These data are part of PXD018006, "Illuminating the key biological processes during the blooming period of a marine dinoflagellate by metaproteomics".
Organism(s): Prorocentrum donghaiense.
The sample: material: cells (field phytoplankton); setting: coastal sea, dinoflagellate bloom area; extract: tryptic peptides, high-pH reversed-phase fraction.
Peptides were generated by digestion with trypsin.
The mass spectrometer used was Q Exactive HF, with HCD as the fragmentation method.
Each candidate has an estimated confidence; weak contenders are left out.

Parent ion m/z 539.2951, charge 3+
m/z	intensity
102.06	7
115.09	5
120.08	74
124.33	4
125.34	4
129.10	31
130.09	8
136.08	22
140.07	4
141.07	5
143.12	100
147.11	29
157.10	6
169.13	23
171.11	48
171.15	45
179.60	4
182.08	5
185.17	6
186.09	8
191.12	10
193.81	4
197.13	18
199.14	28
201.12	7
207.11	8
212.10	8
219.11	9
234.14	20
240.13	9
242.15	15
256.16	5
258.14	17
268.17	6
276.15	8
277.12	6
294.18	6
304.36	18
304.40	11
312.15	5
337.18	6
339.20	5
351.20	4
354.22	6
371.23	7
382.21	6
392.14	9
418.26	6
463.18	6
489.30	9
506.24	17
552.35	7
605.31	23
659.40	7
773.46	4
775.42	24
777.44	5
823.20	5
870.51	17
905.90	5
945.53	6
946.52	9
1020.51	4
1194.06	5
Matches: {"GLAFEDIPNGLAAISK": "99%"}
Matched intensity: 47%
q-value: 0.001
Observed mass: 1614.863 Da
Annotation: 102.06 Imm-E; 120.08 Imm-F; 129.10 y1-18; 130.09 y1-17; 143.12 a2; 147.11 y1; 171.11 b2; 201.12 y4-17(2+); 234.14 y2; 242.15 b3; 256.16 int LAA; 382.21 int IPNG; 392.14 int FED; 418.26 y4; 463.18 int AFED; 489.30 y5; 659.40 y7; 773.46 y8; 870.51 y9